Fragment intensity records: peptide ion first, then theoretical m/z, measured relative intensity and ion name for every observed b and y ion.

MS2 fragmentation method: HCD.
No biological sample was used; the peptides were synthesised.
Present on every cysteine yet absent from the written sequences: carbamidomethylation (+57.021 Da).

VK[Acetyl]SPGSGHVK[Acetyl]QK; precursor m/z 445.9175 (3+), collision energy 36
1066.564 ... 0.03 = y10
979.532 ... 0.24 = y9
882.479 ... 0.43 = y8
825.458 ... 0.16 = y7
792.400 ... 0.09 = b8
738.426 ... 0.16 = y6
681.404 ... 0.14 = y5
655.341 ... 0.02 = b7
544.345 ... 0.33 = y4
533.786 ... 0.21 = y10^2
490.270 ... 1.00 = y9^2
445.277 ... 0.54 = y3
441.743 ... 0.23 = y8^2
413.233 ... 0.11 = y7^2
396.704 ... 0.04 = b8^2
369.716 ... 0.06 = y6^2
357.213 ... 0.15 = b3
341.206 ... 0.08 = y5^2
275.171 ... 0.14 = y2
270.181 ... 0.50 = b2
147.113 ... 0.21 = y1

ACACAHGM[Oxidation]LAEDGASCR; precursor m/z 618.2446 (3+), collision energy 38
1182.488 ... 0.07 = y11
1125.466 ... 0.01 = y10
988.380 ... 0.04 = b9
978.431 ... 0.16 = y9
875.296 ... 0.13 = b8
865.347 ... 0.29 = y8
811.329 ... 0.11 = y15^2
794.310 ... 0.50 = y7
775.811 ... 0.03 = y14^2
728.260 ... 0.05 = b7
695.796 ... 0.03 = y13^2
671.239 ... 0.03 = b6
665.267 ... 0.46 = y6
660.277 ... 0.09 = y12^2
550.240 ... 1.00 = y5
493.219 ... 0.09 = y4
438.151 ... 0.08 = b8^2
422.182 ... 0.20 = y3
364.634 ... 0.03 = b7^2
335.150 ... 0.07 = y2
303.112 ... 0.08 = b3
232.075 ... 0.44 = b2
175.119 ... 0.15 = y1

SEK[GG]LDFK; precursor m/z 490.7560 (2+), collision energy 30
893.473 ... 0.04 = y6
834.399 ... 0.08 = b6
764.430 ... 0.63 = y5
687.331 ... 0.15 = b5
572.304 ... 0.07 = b4
522.292 ... 0.36 = y4
459.220 ... 0.23 = b3
447.240 ... 0.04 = y6^2
409.208 ... 0.24 = y3
382.719 ... 0.08 = y5^2
294.181 ... 1.00 = y2
217.082 ... 0.28 = b2
147.113 ... 0.53 = y1

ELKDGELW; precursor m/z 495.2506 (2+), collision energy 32
860.451 ... 0.02 = y7
785.404 ... 0.16 = b7
747.367 ... 0.12 = y6
672.320 ... 0.12 = b6
543.277 ... 0.27 = b5
486.256 ... 0.05 = b4
371.229 ... 0.03 = b3
318.181 ... 0.21 = y2
243.134 ... 0.05 = b2
205.097 ... 1.00 = y1